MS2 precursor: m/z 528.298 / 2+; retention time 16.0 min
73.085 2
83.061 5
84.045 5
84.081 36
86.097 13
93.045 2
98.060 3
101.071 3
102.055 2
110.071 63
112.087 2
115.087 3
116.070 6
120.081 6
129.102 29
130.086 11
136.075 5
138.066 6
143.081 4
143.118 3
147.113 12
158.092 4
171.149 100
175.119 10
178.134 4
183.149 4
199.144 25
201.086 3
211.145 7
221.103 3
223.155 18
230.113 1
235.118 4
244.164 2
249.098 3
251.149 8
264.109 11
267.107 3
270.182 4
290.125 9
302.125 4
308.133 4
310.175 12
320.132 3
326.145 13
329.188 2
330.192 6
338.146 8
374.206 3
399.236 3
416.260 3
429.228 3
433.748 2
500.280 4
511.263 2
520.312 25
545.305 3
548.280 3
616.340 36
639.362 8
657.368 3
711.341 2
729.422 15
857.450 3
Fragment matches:
- y(1)+, 147.113
- y(2)+, 310.175
- y(4)+, 520.312
- y(5)+, 657.368
- y(5)++, 329.188
- y(7)+, 857.450
- y(7)++, 429.228
- b(2)+, 199.144
- b(3)+, 270.182
- y(1)-H2O+, 129.102
- y(1)-NH3+, 130.086
- a(2)+, 171.149
- int(PI-CO), 183.149
- int(AE), 201.086
- int(PI), 211.145
- int(HP), 235.118
- int(EH-H2O), 249.098
- int(EH), 267.107
- int(AEH-H2O), 320.132
- int(AEH), 338.146
- int(PIY), 374.206
- int(HPIY), 511.263
- imm E-H2O, 84.045
- imm K-NH3, 84.081
- imm L/I, 86.097
- imm E, 102.055
- imm H, 110.071
- imm Y, 136.075
ID: VVAEHPIYK
Conf.: almost certain, 99%
Modified residues: none; Calculated mass: 1054.5811 Da; Matched intensity: 64%; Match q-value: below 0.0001; Precursor neutral mass: 1054.581 Da; Order not fixed by the main ion series: P6-I7
Probably mixed in: STHIAEQLR/2 at m/z 527.79, with y(1)+ 175.119, b(3)+ 326.145, y(3)+ 416.260, y(4)+ 545.305, y(5)+ 616.340, y(6)+ 729.422

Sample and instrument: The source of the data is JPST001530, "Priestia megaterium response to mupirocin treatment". The sample comes from Priestia megaterium NBRC 15308 = ATCC 14581. The study examines the expression of two isoleucyl-tRNA synthetase genes (ileS1, constitutive; ileS2, stress-induced and conferring mupirocin resistance) in Priestia megaterium. Cells were grown under control conditions and with mupirocin, and their proteomes were analysed. The sample: strain: NBRC 15308 (ATCC 14581). Proteins were cut into peptides with trypsin. Measurements were performed with Q Exactive as the instrument.